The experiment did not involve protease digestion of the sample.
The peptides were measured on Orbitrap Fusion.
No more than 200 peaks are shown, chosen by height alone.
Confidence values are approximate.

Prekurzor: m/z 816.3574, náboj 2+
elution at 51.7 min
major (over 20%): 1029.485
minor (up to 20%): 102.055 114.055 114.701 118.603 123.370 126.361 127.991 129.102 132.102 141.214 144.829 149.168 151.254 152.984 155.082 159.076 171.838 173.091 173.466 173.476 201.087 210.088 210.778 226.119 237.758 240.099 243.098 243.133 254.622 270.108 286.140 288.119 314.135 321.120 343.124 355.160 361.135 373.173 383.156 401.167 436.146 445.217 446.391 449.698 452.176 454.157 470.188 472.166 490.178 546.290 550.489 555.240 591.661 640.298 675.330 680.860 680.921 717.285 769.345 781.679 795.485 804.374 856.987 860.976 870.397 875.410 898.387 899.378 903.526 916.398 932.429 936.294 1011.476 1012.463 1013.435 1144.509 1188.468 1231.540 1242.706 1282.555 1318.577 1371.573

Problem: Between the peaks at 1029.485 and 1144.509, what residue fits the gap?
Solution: Difference 115.024, in line with aspartate (D) (residue mass 115.027).

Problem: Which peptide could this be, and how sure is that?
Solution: (+42.01)-AEASSDPGAEEREEL
Est. probability: 99%

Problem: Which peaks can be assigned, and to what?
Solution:
- imm E, 102.055
- b1, 114.055
- y1, 132.102
- int(PG), 155.082
- int(AS), 159.076
- int(EA-CO), 173.091
- int(EA), 201.087
- int(PGA), 226.119
- b2, 243.098
- y2-H2O, 243.133
- int(DPG), 270.108
- a3, 286.140
- int(EAS), 288.119
- b3, 314.135
- int(PGAE), 355.160
- int(ASSD), 361.135
- a4, 373.173
- b4-H2O, 383.156
- b4, 401.167
- b5-H2O, 470.188
- y4, 546.290
- y5, 675.330
- y6, 804.374
- y7, 875.410
- y8, 932.429
- y9-H2O, 1011.476
- y9-NH3, 1012.463
- y9, 1029.485
- y10, 1144.509
- y11, 1231.540
- y12, 1318.577
- b13, 1371.573

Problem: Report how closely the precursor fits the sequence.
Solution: Taking 816.3552 as the calculated m/z, the error equals +2.7 ppm.

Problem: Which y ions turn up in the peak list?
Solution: y1, y4, y5, y6, y7, y8, y9, y10, y11 and y12.